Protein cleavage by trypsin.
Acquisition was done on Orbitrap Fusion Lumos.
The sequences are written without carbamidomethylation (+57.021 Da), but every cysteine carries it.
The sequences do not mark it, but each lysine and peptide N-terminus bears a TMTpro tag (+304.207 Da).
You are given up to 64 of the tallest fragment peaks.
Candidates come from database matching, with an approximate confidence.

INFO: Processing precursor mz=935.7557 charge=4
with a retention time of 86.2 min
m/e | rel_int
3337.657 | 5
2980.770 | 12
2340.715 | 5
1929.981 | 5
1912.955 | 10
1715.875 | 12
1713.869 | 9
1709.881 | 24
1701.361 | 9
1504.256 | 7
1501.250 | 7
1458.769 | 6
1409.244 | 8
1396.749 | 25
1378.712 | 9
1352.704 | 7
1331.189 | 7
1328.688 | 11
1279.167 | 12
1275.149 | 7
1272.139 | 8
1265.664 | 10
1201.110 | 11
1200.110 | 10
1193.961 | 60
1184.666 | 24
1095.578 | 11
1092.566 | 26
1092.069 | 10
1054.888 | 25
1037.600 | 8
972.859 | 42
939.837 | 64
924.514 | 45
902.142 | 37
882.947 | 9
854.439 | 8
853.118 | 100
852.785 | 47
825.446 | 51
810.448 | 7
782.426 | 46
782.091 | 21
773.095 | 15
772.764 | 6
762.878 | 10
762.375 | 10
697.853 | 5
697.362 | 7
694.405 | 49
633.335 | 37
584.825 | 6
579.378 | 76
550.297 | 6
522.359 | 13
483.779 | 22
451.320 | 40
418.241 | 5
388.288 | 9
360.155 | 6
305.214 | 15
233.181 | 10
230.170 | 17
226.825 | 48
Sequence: NMFIRPSDEELAGFKPDFIVMN[Deamidated]GAK
Estimated confidence: 99%
Elemental formula: C151[13C]21H270N34[15N]6O47S2
Theoretical neutral mass: 3738.9935 Da
Bonds covered: 18 of 24
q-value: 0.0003
Residues the ladder does not order: N1-M2, P6-D8, L11-A12, F14-K15, P16-D17
Peak identities: 305.21: tag ion | 360.16: int(PDF) | 451.32: y1 | 483.78: b5(2+) | 522.36: y2 | 550.30: b2 | 579.38: y3 | 633.34: b8(2+) | 694.41: y4 | 697.36: b3 | 697.85: b9(2+) | 762.38: b10(2+) | 762.88: b10(2+) 13C | 782.09: b15(3+) | 782.43: b15(3+) 13C | 810.45: b4 | 825.45: y5 | 852.79: b17(3+) | 853.12: b17(3+) 13C | 854.44: b12(2+) | 882.95: b13(2+) | 924.51: y6 | 1037.60: y7 | 1184.67: y8 | 1265.66: b8 | 1396.75: y10